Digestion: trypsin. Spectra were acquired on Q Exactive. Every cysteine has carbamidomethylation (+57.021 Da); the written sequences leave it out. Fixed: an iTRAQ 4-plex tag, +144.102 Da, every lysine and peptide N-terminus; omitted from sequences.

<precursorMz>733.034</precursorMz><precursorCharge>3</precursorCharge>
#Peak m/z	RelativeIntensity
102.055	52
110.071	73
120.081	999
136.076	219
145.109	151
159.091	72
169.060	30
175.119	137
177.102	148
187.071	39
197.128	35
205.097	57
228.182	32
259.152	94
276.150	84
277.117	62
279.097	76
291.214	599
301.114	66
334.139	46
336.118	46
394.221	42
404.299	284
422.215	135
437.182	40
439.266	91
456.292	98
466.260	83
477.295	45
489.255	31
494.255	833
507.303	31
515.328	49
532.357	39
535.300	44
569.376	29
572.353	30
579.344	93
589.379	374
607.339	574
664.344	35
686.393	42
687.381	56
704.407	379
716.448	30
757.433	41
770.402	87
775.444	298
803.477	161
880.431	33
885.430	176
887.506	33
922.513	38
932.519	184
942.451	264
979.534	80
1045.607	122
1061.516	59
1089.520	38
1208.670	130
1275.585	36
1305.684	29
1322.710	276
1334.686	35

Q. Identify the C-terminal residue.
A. K = lysine.

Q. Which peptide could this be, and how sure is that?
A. MFAIYDGFEGFAN[Deamidated]GQIK [firm]

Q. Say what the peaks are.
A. immonium F 120.081, b3 494.255, y1 291.214, b4 607.339, y5 704.407, y4 589.379, y6 775.444, y2 404.299, b7 942.451, immonium Y 136.076, b6 885.430, intact tag 145.109, int GF-CO 177.102, a4 579.344, b5 770.402, b1 276.150, a3 466.260, y8 979.534, int YD 279.097, int N[Deamidated]GQ 301.114, int FE 277.117, int GF 205.097, y5-NH3 687.381, immonium E 102.055, y3-NH3 515.328, int GFE 334.139, int YDG 336.118, y3 532.357, int EG 187.071, y7 922.513, b8 1089.520, b10 1275.585, y4-NH3 572.353, int EG-H2O 169.060

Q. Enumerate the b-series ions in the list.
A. b1, b3, b4, b5, b6, b7, b8 and b10.

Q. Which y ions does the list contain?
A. y1, y2, y3, y4, y5, y6, y7 and y8.

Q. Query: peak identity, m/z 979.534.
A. That's y8 at m/z 979.534, in other words the last 8 residues (GFANGQIK), charge 1+.

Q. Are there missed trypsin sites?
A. Zero.